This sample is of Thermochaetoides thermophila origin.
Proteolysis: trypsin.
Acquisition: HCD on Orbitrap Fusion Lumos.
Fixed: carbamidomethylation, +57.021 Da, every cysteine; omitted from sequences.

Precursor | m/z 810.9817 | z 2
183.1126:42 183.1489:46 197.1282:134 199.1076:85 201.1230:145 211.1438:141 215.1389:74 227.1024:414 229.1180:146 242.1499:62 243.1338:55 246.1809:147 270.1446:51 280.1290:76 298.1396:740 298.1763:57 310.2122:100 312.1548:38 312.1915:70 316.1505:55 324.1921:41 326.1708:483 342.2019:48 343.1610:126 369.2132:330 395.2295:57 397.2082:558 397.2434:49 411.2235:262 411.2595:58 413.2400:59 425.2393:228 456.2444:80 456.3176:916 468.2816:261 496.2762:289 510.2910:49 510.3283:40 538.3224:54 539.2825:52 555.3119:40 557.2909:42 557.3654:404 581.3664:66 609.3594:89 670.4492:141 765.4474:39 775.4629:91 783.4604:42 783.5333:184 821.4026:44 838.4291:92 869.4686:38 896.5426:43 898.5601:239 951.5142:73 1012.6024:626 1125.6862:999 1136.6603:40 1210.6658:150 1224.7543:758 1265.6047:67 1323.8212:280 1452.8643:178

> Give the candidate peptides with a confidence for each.
APEVVLNDLITPLVK
Probability: 99%

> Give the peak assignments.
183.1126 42 ?
183.1489 46 internal PL-CO
197.1282 134 internal IT-H2O
199.1076 85 internal TP
201.1230 145 internal EV-CO
211.1438 141 internal PL
215.1389 74 internal IT
227.1024 414 internal PE
229.1180 146 internal EV
242.1499 62 ?
243.1338 55 ?
246.1809 147 y2
270.1446 51 a3
280.1290 76 b3-H2O
298.1396 740 b3
298.1763 57 ?
310.2122 100 internal PLV
312.1548 38 ?
312.1915 70 internal ITP
316.1505 55 ?
324.1921 41 ?
326.1708 483 internal PEV
342.2019 48 internal DLI
343.1610 126 internal LND
369.2132 330 a4
395.2295 57 ?
397.2082 558 b4
397.2434 49 ?
411.2235 262 ?
411.2595 58 internal TPLV
413.2400 59 ?
425.2393 228 internal PEVV
456.2444 80 internal LNDL
456.3176 916 y4
468.2816 261 a5
496.2762 289 b5
510.2910 49 ?
510.3283 40 ?
538.3224 54 internal PEVVL
539.2825 52 ?
555.3119 40 ?
557.2909 42 ?
557.3654 404 y5
581.3664 66 a6
609.3594 89 b6
670.4492 141 y6
765.4474 39 ?
775.4629 91 y14^2
783.4604 42 ?
783.5333 184 y7
821.4026 44 b8-NH3
838.4291 92 b8
869.4686 38 ?
896.5426 43 ?
898.5601 239 y8
951.5142 73 b9
1012.6024 626 y9
1125.6862 999 y10
1136.6603 40 ?
1210.6658 150 ?
1224.7543 758 y11
1265.6047 67 ?
1323.8212 280 y12
1452.8643 178 y13

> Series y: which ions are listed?
y2, y4, y5, y6, y7, y8, y9, y10, y11, y12, y13 and y14.

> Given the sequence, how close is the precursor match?
Calculated m/z 810.9822 implies an error of -0.6 ppm.

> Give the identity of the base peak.
The peak at m/z 1125.6862 is the ion y10, which here means the last 10 residues (LNDLITPLVK), charge 1+.

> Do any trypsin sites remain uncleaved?
None present.